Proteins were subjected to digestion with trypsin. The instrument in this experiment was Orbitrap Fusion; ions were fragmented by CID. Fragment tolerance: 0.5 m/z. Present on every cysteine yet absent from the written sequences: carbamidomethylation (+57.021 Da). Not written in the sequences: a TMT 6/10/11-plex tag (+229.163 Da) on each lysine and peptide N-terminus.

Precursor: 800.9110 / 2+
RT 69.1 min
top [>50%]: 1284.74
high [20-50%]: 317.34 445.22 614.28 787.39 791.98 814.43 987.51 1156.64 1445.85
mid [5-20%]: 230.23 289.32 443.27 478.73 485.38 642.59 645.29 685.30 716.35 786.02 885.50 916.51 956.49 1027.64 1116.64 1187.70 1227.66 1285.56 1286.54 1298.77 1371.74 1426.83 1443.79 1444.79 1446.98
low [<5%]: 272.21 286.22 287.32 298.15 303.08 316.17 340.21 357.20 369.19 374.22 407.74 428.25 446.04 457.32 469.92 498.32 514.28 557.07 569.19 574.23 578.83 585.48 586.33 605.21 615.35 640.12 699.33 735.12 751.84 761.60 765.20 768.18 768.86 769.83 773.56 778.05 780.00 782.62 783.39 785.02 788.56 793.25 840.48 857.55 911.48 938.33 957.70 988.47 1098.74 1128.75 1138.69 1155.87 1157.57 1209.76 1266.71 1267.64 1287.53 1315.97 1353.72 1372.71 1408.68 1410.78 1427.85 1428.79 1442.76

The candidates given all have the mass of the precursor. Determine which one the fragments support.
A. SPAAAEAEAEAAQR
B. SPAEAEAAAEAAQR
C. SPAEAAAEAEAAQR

B

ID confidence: almost certain
Ions assigned: y(3) 374.22; y(4) 445.22; y(5) 574.23; y(6) 645.29; y(7) 716.35; y(8) 787.39; y(9) 916.51; y(10) 987.51; y(11) 1116.64; y(12) 1187.70; y(13) 1284.74; b(1) 317.34; b(3) 485.38; b(4) 614.28; b(5) 685.30; b(6) 814.43; b(7) 885.50; b(8) 956.49; b(9) 1027.64; b(10) 1156.64; b(11) 1227.66; b(12) 1298.77; b(13) 1426.83; y(2)-NH3 286.22; y(4)-NH3 428.25; y(13)-H2O 1266.71; a(1) 289.32; a(3) 457.32; a(4) 586.33; precursor-H2O++ 791.98; y(4) isotope 446.04; b(4) isotope 615.35; y(8) isotope 788.56; y(10) isotope 988.47; b(10) isotope 1157.57; y(13) isotope 1285.56; b(13) isotope 1427.85